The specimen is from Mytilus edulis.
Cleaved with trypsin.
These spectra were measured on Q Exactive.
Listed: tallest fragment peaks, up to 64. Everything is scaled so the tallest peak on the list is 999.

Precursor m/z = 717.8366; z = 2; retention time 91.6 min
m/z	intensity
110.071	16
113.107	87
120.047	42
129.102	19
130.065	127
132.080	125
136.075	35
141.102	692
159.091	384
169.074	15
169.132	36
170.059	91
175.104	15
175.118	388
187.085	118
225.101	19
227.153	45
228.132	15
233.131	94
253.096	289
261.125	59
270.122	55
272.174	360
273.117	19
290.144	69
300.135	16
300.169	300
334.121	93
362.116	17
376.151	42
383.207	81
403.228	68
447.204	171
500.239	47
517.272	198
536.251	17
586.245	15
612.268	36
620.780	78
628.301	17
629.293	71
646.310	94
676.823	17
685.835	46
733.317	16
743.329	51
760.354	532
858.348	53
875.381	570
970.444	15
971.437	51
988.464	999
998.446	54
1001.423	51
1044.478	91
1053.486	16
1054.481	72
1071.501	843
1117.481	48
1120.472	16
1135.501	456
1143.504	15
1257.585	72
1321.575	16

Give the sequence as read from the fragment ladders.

The precursor's neutral mass is 1433.659 Da, given m/z 717.8366 and charge 2+.

y series, reading in from the C-terminus, initial value water plus a proton (19.018):
y1 175.118: +156.100 = R
y2 290.144: +115.026 = D
y3 403.228: +113.084 = L/I
y4 517.272: +114.044 = N
y5 646.310: +129.038 = E
y6 760.354: +114.044 = N
y7 875.381: +115.027 = D
y8 988.464: +113.083 = L/I
y9 1135.501: +147.037 = M(+15.99)
y10 1321.575: +186.074 = W
What is left from the last y ion to MH+: 113.09 = L/I

b ions read from the N-terminal end; the starting point is a proton (1.007):
b2 300.169: +299.162 = a gap that fits L/I + W (order open)
b3 447.204: +147.035 = M(+15.99)

It matches IWM[+15.9949]LDNENLDR, which is 1433.661 Da by calculation. The mass differences alone cannot distinguish L from I.

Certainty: near certain, 99%
Fragment ions: 175.118 is y1, 290.144 is y2, 403.228 is y3, 517.272 is y4, 646.310 is y5, 760.354 is y6, 875.381 is y7, 988.464 is y8, 1135.501 is y9, 1321.575 is y10, 300.169 is b2, 447.204 is b3, 273.117 is y2-NH3, 500.239 is y4-NH3, 628.301 is y5-H2O, 743.329 is y6-NH3, 858.348 is y7-NH3, 971.437 is y8-NH3, 1071.501 is y9-CH4SO, 1117.481 is y9-H2O, 1257.585 is y10-CH4SO, 383.207 is b3-CH4SO, 272.174 is a2, 685.835 is parent-CH4SO++, 228.132 is internal NL, 233.131 is internal M[+15.9949]L-CO, 261.125 is internal M[+15.9949]L, 334.121 is internal WM[+15.9949], 376.151 is internal M[+15.9949]LD, 159.091 is immonium W